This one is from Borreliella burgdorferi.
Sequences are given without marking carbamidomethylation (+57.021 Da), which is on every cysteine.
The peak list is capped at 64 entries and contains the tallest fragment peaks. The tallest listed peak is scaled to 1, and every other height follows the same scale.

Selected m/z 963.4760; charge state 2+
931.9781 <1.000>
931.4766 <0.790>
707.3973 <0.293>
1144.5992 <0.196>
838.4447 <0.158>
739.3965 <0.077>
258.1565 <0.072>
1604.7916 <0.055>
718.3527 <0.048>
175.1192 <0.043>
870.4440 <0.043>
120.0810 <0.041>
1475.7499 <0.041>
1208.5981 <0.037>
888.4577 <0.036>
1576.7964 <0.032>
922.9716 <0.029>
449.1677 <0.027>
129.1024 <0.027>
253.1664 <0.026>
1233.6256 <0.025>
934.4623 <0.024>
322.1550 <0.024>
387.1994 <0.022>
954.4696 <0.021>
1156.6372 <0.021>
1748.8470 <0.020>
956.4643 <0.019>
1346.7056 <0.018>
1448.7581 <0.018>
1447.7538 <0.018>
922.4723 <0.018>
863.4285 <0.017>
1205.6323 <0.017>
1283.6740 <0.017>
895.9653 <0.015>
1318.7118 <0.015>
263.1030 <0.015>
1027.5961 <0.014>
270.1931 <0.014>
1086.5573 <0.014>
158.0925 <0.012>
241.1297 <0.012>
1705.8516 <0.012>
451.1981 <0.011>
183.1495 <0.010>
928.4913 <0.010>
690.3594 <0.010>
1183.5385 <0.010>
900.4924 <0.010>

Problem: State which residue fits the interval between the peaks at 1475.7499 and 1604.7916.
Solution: Measured gap 129.0417 versus residue mass 129.0426: a match to glutamate (E).

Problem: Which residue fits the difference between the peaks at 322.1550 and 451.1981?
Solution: A gap of 129.0431 fits glutamate (E), residue mass 129.0426.

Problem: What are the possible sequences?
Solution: ADFDLRPIASFLEEM(+15.99)R
Assignment confidence: firm

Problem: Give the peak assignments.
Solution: F immonium (120.0810) | y1-17 (158.0925) | y1 (175.1192) | y2-64 (258.1565) | y2 (322.1550) | y3-64 (387.1994) | b4 (449.1677) | y3 (451.1981) | a6 (690.3594) | y12-64^2 (707.3973) | b6 (718.3527) | y12^2 (739.3965) | y14-64^2 (838.4447) | y7-64 (863.4285) | y14^2 (870.4440) | a8 (900.4924) | b8 (928.4913) | prec-64^2 (931.4766) | prec-64^2 M+1 (931.9781) | y8-64 (934.4623) | prec-18^2 (954.4696) | b10 (1086.5573) | y10-64 (1144.5992) | a11 (1205.6323) | y10 (1208.5981) | b11 (1233.6256) | a12 (1318.7118) | b12 (1346.7056) | a13 (1447.7538) | a13 M+1 (1448.7581) | b13 (1475.7499) | a14 (1576.7964) | b14 (1604.7916)

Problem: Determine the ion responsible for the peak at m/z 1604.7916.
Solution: The annotation at m/z 1604.7916 is b14, which stands for the first 14 residues (ADFDLRPIASFLEE), charge 1+.

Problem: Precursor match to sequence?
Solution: The deviation from the calculated m/z of 963.4749 is +1.1 ppm.

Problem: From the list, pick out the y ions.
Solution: y1, y2, y3, y10, y12 and y14.